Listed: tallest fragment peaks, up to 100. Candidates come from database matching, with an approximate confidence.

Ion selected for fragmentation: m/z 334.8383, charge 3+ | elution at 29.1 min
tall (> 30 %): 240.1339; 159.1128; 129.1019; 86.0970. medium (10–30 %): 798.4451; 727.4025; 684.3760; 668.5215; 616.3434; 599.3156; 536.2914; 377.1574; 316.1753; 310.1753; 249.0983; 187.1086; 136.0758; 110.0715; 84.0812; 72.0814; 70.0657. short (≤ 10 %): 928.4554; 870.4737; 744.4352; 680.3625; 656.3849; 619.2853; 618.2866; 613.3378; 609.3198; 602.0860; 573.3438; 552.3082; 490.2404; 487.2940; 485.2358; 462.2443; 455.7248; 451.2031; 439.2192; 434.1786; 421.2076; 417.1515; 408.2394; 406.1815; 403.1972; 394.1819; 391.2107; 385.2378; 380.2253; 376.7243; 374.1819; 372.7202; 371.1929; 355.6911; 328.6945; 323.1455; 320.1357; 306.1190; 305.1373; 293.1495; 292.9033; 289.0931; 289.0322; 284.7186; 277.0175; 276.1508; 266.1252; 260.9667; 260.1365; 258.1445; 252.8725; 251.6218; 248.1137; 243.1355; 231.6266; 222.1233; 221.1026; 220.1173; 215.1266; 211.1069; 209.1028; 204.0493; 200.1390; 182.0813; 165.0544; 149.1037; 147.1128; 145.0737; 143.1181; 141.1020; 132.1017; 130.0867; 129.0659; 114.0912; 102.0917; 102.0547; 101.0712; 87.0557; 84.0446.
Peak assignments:
- 84.0446: immonium E-H2O
- 84.0812: immonium K-NH3
- 86.0970: immonium L/I
- 101.0712: immonium Q
- 102.0547: immonium E
- 110.0715: immonium H
- 136.0758: immonium Y
- 182.0813: y1
- 211.1069: y3-H2O(2+)
- 220.1173: y3(2+)
- 266.1252: internal-HAG
- 293.1495: y2-NH3
- 305.1373: b3-H2O
- 306.1190: b3-NH3
- 310.1753: y2
- 323.1455: b3
- 371.1929: internal-AGLE
- 377.1574: b4-NH3
- 394.1819: b4
- 421.2076: y3-H2O
- 434.1786: b5-NH3
- 439.2192: y3
- 451.2031: b5
- 552.3082: y4
- 609.3198: y5
- 680.3625: y6
- 928.4554: y8-NH3
Best hit: GQHAGLEKY (secure)
Mods: none
Intensity explained: 29%
Bond coverage: 6 of 8
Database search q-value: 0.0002
Protein match: Transcription factor HIVEP2 (HIVEP2, P31629)
Organism: Homo sapiens
Order not shown by the fragments: G1-H3

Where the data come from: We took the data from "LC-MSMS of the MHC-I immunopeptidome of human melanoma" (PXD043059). Organism of origin: Homo sapiens. Sample details: extract: MHC class I immunoprecipitated peptides. Proteolytic digestion was not part of the sample preparation. MS instrument: orbitrap.